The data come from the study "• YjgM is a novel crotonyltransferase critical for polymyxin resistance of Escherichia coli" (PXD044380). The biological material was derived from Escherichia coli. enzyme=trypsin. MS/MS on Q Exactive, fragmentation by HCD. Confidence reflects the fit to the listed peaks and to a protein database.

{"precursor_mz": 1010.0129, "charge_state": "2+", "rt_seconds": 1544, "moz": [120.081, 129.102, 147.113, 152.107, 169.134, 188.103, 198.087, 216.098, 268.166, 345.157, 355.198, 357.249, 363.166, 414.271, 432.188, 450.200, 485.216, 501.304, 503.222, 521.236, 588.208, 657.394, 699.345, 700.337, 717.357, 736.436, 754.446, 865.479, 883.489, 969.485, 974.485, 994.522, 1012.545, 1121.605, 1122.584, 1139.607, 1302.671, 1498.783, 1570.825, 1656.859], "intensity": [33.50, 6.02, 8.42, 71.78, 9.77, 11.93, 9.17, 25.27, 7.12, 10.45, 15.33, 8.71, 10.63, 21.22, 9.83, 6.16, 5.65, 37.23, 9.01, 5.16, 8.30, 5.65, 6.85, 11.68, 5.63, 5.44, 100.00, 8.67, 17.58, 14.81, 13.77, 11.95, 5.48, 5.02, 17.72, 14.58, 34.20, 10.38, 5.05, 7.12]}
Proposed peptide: NTFSAK[Crotonyl]YQQEPGVSGPLK (confidence 99%)
Modified residues: crotonylation on K6; Molecular formula: C91H139N23O29; Monoisotopic mass: 2018.0109 Da; Matched intensity: 79%; Bond coverage: 13 of 17; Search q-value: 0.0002; Protein's organism: Escherichia coli; Observed mass: 2018.011 Da; Order not shown by the fragments: N1-T2, G12-V13, P16-L17
Fragment annotation:
y1	147.113
y3	357.249
y4	414.271
y5	501.304
y7	657.394
y8	754.446
y9	883.489
y11	1139.607
y12	1302.671
y13	1498.783
y15	1656.859
b2	216.098
b3	363.166
b4	450.200
b5	521.236
b6	717.357
y1-H2O	129.102
y8-H2O	736.436
y9-H2O	865.479
y10-NH3	994.522
y11-H2O	1121.605
y11-NH3	1122.584
b2-H2O	198.087
b3-H2O	345.157
b4-H2O	432.188
b5-H2O	503.222
b6-H2O	699.345
b6-NH3	700.337
a2	188.103
internal AK[Crotonyl]	268.166
internal SAK[Crotonyl]	355.198
imm F	120.081